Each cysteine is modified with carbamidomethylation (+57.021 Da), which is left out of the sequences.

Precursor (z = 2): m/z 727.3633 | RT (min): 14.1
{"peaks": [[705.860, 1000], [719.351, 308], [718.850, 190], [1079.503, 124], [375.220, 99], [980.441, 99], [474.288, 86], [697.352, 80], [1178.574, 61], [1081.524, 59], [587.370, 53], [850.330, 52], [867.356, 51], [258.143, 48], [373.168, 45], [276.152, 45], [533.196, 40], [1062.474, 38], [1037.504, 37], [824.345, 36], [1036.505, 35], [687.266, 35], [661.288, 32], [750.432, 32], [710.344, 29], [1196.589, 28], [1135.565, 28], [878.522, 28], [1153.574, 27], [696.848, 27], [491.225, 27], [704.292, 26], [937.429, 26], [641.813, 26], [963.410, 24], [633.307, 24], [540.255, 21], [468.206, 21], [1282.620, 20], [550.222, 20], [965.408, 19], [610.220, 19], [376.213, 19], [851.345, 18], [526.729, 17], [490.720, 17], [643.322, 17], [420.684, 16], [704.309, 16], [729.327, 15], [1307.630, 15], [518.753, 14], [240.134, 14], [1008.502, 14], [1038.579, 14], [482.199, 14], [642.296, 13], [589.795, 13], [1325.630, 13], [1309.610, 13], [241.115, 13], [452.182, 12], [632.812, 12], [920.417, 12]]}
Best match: KEDCK(+43.01)YIVVEK [good, 90%]
Modified residues: carbamylation on K5; Chemical formula: C63H104N16O21S; Calculated monoisotopic mass: 1452.7283 Da; Matched intensity: 47%; Observed mass: 1452.712 Da
Annotated peaks: 240.134 = b2-H2O | 241.115 = b2-NH3 | 258.143 = b2 | 276.152 = y2 | 373.168 = b3 | 375.220 = y3 | 474.288 = y4 | 490.720 = b7(2+) | 533.196 = b4 | 540.255 = b8(2+) | 587.370 = y5 | 589.795 = b9(2+) | 610.220 = int. DCK(+43.01)Y | 687.266 = b5-NH3 | 704.292 = b5 | 718.850 = precursor-NH3(2+) | 719.351 = precursor-NH3(2+) M+1 | 750.432 = y6 | 850.330 = b6-NH3 | 867.356 = b6 | 963.410 = b7-NH3 | 980.441 = b7 | 1062.474 = b8-NH3 | 1079.503 = b8 | 1178.574 = b9 | 1196.589 = y9 | 1307.630 = b10 | 1325.630 = y10

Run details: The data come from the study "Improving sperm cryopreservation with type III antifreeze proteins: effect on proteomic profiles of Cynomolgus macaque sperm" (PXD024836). Sample details: organism: Macaca fascicularis; material: sperm. Cleaved with trypsin. Data were collected on timsTOF Pro.